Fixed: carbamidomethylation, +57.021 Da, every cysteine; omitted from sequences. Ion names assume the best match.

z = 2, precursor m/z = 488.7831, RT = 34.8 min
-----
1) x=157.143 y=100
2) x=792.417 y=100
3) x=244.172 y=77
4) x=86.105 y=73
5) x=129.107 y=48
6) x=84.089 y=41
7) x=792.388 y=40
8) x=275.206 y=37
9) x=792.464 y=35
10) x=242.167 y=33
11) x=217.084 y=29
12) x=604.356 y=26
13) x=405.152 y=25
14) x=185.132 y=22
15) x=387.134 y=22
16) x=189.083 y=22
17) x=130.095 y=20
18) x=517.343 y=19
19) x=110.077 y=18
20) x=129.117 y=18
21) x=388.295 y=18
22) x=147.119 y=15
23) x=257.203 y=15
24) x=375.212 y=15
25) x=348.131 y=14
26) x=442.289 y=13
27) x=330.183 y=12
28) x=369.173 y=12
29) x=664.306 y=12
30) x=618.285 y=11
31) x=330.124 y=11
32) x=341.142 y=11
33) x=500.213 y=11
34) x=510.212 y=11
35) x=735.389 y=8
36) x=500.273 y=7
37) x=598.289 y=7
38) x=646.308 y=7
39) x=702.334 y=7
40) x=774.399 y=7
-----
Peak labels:
275.206,y2 +KK
388.295,y3 +L
517.343,y4 +E
604.356,y5 +S
735.389,y6 +M
792.417,y7 +G
185.132,b2 +AI
702.334,b7
774.399,y7-H2O
Best match: AIGMSELKK (0.99)
Elemental formula: C42H77N11O13S | Calculated monoisotopic mass: 975.5423 Da | Precursor mass error: +9.6 ppm | Matched intensity: 24% | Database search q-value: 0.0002 | Source protein: Elongation factor P (efp, P56004) | Position in protein: 2-10 | Species: Helicobacter pylori

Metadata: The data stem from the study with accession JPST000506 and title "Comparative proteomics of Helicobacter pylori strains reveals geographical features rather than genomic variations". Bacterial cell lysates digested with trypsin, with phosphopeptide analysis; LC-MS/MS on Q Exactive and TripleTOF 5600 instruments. Recorded for this sample: organism: Helicobacter pylori. Cleaved with trypsin.